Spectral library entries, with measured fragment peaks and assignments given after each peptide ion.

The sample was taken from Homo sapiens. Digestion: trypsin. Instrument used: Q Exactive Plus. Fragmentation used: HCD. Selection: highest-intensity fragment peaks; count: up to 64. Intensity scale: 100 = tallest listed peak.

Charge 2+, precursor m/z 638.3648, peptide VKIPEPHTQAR
120.0812	4	?
129.0663	3	?
129.1027	100	?
130.0868	8	?
136.0761	4	?
141.1027	5	?
147.1131	12	?
155.0819	4	?
157.0975	4	?
171.1130	3	?
173.1287	4	?
175.1194	21	y1
183.1497	6	?
185.0926	5	?
186.0872	4	?
197.1285	4	?
199.1081	7	PE-28 internal
200.1401	3	?
201.1235	6	?
203.1216	13	?
211.1452	3	b2-17
226.1192	4	?
227.1028	10	PE internal
228.1377	4	?
228.1710	33	b2
231.1176	4	?
235.1204	4	PH internal
240.1344	5	?
242.1858	4	KI internal
244.1656	3	?
251.1514	3	?
270.1815	30	?
272.1724	4	?
305.1838	4	?
314.1356	3	?
323.2442	9	b3-18
341.2552	27	b3
346.1874	3	y6-18^2+
355.1919	17	y6^2+
359.1747	8	?
431.2367	7	?
452.2520	4	?
468.2384	15	y8^2+
475.2632	3	y4
511.3026	3	?
513.7719	6	?
514.2654	7	?
524.7803	8	y9^2+
546.2657	4	?
598.3344	4	?
620.3260	4	?
629.3162	3	?
675.3055	9	?
692.3456	3	y6-17
709.3755	33	y6
792.3262	6	?
803.4034	10	?
838.4193	3	y7
891.4092	4	?
916.4859	8	?
918.4445	3	y8-17
935.4705	87	y8
1044.5475	4	?
1048.5546	10	y9
Conf.: very strong, 99%

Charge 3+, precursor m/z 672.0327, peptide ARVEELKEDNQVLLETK
120.0813	13	?
127.0871	9	?
129.1026	100	y1-18
130.0866	35	y1-17
136.0759	10	?
143.1182	8	?
147.1130	54	y1
171.1131	15	?
173.1288	9	?
175.0908	7	?
175.1194	25	?
183.1133	7	?
185.1651	7	?
199.1808	7	?
201.1236	14	?
203.0846	8	?
213.1599	7	?
215.1391	8	?
226.1187	10	?
230.1503	10	y2-18
242.1862	8	?
243.1342	9	?
244.1654	7	?
248.1608	45	y2
260.1972	28	?
282.1806	10	?
290.1462	13	?
298.1768	11	?
300.1560	31	?
359.1939	15	y3-18
373.2816	11	?
377.2044	10	y3
413.2397	31	?
456.2568	10	b4
457.7293	7	?
469.2602	9	b8-18^2+
478.2654	11	b8^2+
490.2890	14	y4
492.7307	10	?
498.3322	9	?
526.3283	10	?
535.7782	13	b9^2+
585.2991	34	b5
596.3908	10	?
601.3104	8	?
603.3729	15	y5
642.3701	11	?
648.3184	8	b11-17^2+
656.8304	8	b11^2+
663.3542	7	?
666.3585	8	parent-17^3+
670.3922	9	a6
698.3835	34	b6
702.4423	10	y6
706.3638	9	b12^2+
715.4141	11	?
759.3386	7	?
777.3933	7	?
826.4808	11	b7
914.4522	9	?
939.5720	7	?
984.4477	11	?
1055.5316	8	?
1083.5161	11	?
Conf.: very strong, 99%

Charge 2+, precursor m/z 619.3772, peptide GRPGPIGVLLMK
120.0813	32	?
129.1027	100	y1-18
130.0867	44	y1-17
133.0434	6	?
136.0760	32	?
140.1436	34	?
141.1026	6	?
147.1131	74	y1
155.0818	10	?
159.0925	8	?
159.1128	7	?
169.1339	9	?
175.1195	33	?
183.1134	6	?
183.1496	11	?
185.1651	6	?
187.1079	6	?
187.1444	7	?
197.1046	26	b2-17
199.1080	37	?
199.1808	13	?
200.1397	6	?
201.1236	7	?
209.1417	7	?
211.1446	7	?
214.1305	17	b2
215.1402	6	?
217.1367	8	?
226.1191	10	?
227.1028	27	?
227.1758	8	?
228.1342	9	?
244.1661	18	?
258.1471	6	?
260.1429	7	y2-18
278.1537	52	y2
303.2143	14	?
353.7217	10	?
367.7199	31	b8^2+
372.2255	13	?
391.2387	14	y3
424.2621	24	b9^2+
479.3830	10	?
504.3231	6	y4
566.2930	6	?
581.3062	8	?
623.2786	7	?
635.3644	15	b7
694.3921	12	?
706.4395	14	a8
734.4324	37	b8
809.4202	7	?
819.5216	25	a9
847.5171	54	b9
883.4162	7	?
910.4659	7	?
932.6061	39	a10
960.6013	41	b10
1011.5118	18	?
1012.5015	8	?
1024.6233	9	y10
1063.6473	21	a11
1091.6432	16	b11
1140.5565	8	?
Conf.: very strong, 99%

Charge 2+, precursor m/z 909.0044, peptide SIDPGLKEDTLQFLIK
120.0812	43	immonium F
129.1026	69	y1-18
130.0654	9	?
130.0866	27	y1-17
136.0760	14	?
144.0811	7	?
147.1130	52	y1
155.0817	26	PG internal
159.0915	6	?
173.1287	51	a2
175.1194	15	?
197.1286	6	?
199.0869	8	?
199.1806	9	?
201.1236	29	b2
213.0865	8	DP internal
227.1024	7	?
229.1181	7	ID internal
240.1708	7	?
242.1500	10	LQ internal
242.1868	11	y2-18
243.1090	7	?
258.1262	7	?
260.1972	39	y2
261.1596	8	FL internal
268.1659	23	PGL internal
270.1086	16	DPG internal
274.1202	6	?
286.1195	17	?
316.1509	22	b3
355.1982	6	?
373.2813	15	y3
376.1501	10	?
383.1927	6	IDPG internal
389.2191	6	LQF internal
396.2622	13	PGLK internal
470.2253	8	b5
491.7646	11	?
507.2949	7	?
520.3512	15	y4
549.2775	7	?
565.3000	13	b6-18
583.3100	11	b6
617.8590	7	y10^2+
621.8418	6	?
640.3314	12	b12-18^2+
648.4117	7	y5
649.3333	11	b12^2+
702.9111	6	y12^2+
751.4381	100	y13^2+
787.4146	9	?
854.4658	10	?
862.5627	7	?
893.4354	8	?
977.5730	11	y8
982.5231	15	?
1088.6035	6	y9-18
1106.6123	23	y9
1129.5885	13	?
1234.7067	18	y10
1242.6766	11	?
1250.6429	9	?
1297.6606	8	b12
1501.8750	8	y13
Conf.: very strong, 99%